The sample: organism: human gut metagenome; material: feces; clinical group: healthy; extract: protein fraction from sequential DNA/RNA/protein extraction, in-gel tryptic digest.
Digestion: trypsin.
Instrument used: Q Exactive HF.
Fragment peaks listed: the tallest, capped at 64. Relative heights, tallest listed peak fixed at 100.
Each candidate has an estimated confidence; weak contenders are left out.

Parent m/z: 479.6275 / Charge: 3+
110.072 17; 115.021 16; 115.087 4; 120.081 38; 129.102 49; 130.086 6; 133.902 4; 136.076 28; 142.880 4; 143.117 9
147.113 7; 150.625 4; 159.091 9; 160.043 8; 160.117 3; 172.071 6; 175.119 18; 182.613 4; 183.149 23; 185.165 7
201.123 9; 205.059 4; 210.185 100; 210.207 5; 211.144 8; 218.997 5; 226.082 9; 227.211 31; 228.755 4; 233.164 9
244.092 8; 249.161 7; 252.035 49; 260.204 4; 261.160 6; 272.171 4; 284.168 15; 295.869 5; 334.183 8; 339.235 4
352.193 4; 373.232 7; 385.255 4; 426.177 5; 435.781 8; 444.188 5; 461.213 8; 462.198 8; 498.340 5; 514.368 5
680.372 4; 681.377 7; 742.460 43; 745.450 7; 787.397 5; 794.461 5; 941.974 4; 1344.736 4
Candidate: ENLPIKPFILPR
Estimated confidence: 99%
Other contenders: nothing close
Modified residues: none
Formula: C69H113N17O16
Calculated monoisotopic mass: 1435.8551 Da
Precursor error: +3.9 ppm
Explained intensity: 20%
Precursor neutral mass: 1435.861 Da
Marked peaks: 120.081 F immonium, 175.119 y1, 226.082 b2-H2O, 244.092 b2, 272.171 y2, 385.255 y3, 435.781 y7^2+, 498.340 y4, 742.460 y6